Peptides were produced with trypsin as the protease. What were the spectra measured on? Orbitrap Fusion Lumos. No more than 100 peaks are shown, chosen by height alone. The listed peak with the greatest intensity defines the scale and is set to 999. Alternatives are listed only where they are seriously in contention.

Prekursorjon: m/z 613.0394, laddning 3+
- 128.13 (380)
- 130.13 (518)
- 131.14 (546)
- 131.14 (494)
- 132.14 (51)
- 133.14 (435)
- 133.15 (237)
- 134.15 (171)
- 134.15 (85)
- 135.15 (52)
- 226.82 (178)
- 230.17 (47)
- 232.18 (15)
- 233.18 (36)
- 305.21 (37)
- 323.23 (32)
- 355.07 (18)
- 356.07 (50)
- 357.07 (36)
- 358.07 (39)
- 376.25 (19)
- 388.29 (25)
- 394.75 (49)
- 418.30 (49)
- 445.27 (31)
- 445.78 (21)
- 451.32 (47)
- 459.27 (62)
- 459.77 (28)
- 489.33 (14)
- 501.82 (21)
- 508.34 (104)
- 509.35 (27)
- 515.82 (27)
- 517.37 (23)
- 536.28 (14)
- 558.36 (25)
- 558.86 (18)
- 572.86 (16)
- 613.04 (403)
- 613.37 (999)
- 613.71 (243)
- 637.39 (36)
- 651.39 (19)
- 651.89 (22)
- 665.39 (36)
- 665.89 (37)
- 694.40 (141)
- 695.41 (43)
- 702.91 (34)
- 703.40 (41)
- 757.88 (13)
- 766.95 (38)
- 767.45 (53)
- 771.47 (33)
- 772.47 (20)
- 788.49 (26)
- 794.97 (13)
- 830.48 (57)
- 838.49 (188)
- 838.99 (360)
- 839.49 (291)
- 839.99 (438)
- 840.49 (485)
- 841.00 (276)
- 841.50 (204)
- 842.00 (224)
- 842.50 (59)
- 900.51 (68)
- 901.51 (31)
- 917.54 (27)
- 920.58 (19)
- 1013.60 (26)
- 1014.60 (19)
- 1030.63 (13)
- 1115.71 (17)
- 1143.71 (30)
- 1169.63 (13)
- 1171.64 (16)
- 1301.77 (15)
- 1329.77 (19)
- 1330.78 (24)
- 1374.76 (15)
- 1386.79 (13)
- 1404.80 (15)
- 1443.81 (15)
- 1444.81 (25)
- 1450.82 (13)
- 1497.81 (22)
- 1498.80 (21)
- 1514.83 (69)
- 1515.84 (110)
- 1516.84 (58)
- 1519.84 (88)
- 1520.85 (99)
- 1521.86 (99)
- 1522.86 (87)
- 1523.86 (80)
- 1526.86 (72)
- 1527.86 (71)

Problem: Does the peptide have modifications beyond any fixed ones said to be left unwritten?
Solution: Yes; a TMTpro tag on the N-terminus and a TMTpro tag on K11.

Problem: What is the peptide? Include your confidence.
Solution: [TMTpro]-IVRDELLGEGK[TMTpro]
Confidence: near certain

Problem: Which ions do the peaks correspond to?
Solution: 451.32 -> y1 +K[TMTpro] | 508.34 -> y2 +G | 637.39 -> y3 +E | 694.40 -> y4 +G | 920.58 -> y6 +LL | 418.30 -> b1 +[TMTpro]-I | 517.37 -> b2 +V | 788.49 -> b4 +RD | 394.75 -> b4(2+) | 917.54 -> b5 +E | 459.27 -> b5(2+) | 1030.63 -> b6 +L | 515.82 -> b6(2+) | 1143.71 -> b7 +L | 1329.77 -> b9 +GE | 665.39 -> b9(2+) | 1386.79 -> b10 +G | 771.47 -> b4-NH3 | 900.51 -> b5-NH3 | 1013.60 -> b6-NH3 | 1115.71 -> a7 | 1301.77 -> a9 | 613.04 -> prec(3+) | 305.21 -> tag ion | 128.13 -> reporter ion | 130.13 -> reporter ion | 131.14 -> reporter ion | 131.14 -> reporter ion | 132.14 -> reporter ion | 133.14 -> reporter ion | 133.15 -> reporter ion | 134.15 -> reporter ion | 134.15 -> reporter ion | 135.15 -> reporter ion | 459.77 -> b5(2+) iso1 | 509.35 -> y2 iso1 | 665.89 -> b9(2+) iso1 | 695.41 -> y4 iso1 | 772.47 -> b4-NH3 iso1 | 901.51 -> b5-NH3 iso1 | 1014.60 -> b6-NH3 iso1 | 1330.78 -> b9 iso1